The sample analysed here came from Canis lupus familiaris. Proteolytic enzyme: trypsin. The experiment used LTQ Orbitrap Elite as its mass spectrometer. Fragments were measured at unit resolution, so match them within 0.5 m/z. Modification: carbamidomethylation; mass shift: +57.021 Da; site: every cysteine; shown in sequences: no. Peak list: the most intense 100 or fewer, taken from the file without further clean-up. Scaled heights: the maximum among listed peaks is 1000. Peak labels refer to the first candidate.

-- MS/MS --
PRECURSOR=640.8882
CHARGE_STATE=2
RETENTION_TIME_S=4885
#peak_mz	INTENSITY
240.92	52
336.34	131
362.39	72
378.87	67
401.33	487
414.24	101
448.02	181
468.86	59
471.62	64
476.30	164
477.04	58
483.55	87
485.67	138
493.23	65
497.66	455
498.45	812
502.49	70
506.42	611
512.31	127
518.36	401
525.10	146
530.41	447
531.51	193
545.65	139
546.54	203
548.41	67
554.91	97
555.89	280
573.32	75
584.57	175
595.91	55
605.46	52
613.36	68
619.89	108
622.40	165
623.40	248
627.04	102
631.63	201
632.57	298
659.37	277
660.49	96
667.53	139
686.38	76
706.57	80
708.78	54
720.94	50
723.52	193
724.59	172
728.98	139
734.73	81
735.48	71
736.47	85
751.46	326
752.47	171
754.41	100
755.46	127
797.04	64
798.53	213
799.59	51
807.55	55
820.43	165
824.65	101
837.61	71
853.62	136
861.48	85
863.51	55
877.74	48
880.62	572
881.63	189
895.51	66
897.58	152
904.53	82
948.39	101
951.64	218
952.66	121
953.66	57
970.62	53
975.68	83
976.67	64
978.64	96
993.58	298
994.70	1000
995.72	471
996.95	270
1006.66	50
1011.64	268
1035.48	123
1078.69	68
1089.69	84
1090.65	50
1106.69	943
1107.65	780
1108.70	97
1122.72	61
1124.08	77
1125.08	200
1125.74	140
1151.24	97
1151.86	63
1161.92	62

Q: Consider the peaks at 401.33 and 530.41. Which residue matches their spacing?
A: Gap: 129.08 | Match: glutamate (E) | Residue mass: 129.04

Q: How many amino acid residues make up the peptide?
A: A total of 11 residues.

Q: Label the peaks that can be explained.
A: [(401.33, "y3 +LLR"), (530.41, "y4 +E"), (659.37, "y5 +E"), (1011.64, "y8 +PVR"), (506.42, "y8^2"), (555.89, "y9^2 +V"), (584.57, "y10^2 +G"), (622.40, "b6"), (751.46, "b7 +E"), (880.62, "b8 +E"), (993.58, "b9 +L"), (1106.69, "b10 +L"), (512.31, "y4-18"), (798.53, "y6-17"), (897.58, "y7-17"), (605.46, "b6-17"), (863.51, "b8-17"), (975.68, "b9-18"), (1089.69, "b10-17"), (723.52, "a7"), (1078.69, "a10"), (531.51, "y4 isotope"), (660.49, "y5 isotope"), (752.47, "b7 isotope"), (799.59, "y6-17 isotope"), (881.63, "b8 isotope"), (1090.65, "b10-17 isotope"), (1107.65, "b10 isotope")]

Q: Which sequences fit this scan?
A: LGVPVREELLR, probability 99%

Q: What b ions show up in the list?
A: b6, b7, b8, b9 and b10.

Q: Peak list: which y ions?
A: y3, y4, y5, y8, y9 and y10.

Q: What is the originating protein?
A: Na(+)/H(+) exchange regulatory cofactor NHE-RF (NHERF1, A0A8P0SA85), residues 102 to 112 (shared; other genes: 1).